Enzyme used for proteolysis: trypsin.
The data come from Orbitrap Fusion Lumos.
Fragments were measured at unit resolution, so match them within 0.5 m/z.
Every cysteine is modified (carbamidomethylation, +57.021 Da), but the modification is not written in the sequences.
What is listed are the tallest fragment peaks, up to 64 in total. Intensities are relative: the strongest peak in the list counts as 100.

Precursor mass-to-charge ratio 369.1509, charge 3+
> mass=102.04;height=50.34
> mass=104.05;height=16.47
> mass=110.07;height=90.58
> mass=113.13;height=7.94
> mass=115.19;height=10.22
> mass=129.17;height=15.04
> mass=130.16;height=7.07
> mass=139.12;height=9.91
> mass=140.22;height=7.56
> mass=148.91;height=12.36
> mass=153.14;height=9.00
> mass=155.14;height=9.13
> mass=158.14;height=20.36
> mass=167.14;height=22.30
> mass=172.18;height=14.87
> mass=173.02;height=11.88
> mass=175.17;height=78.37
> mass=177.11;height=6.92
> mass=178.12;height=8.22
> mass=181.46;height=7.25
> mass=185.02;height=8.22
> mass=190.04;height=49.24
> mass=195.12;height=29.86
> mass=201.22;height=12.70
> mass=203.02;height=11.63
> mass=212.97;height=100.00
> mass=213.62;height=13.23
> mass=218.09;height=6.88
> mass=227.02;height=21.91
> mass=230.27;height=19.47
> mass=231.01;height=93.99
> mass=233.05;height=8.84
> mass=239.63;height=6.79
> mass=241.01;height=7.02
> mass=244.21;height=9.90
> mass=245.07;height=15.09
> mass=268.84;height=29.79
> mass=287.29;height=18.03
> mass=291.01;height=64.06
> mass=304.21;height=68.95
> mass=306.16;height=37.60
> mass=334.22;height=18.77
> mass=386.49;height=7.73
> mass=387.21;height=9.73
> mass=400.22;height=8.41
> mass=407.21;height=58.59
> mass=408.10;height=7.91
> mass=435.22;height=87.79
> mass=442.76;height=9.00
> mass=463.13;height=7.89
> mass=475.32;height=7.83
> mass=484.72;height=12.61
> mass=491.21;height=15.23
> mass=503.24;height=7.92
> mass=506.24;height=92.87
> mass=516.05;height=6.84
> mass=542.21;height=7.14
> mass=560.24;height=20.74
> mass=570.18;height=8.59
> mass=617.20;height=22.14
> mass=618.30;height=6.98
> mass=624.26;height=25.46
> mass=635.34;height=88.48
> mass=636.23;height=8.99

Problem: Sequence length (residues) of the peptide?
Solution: 9 residues long.

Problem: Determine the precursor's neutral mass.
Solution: 1104.431 Da, where the mass equals 3 times (m/z − 1.00728).

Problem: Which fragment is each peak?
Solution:
175.17: y1
304.21: y2
435.22: y3
218.09: y3++
506.24: y4
635.34: y5
334.22: b3
158.14: y1-NH3
306.16: a3
104.05: imm. M
110.07: imm. H
636.23: y5 isotope

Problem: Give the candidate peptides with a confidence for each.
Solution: {"M(ox)EGHEAMER": "98%"}

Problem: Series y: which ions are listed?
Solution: y1, y2, y3, y4 and y5.

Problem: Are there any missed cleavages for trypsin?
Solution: Missed cleavages: none.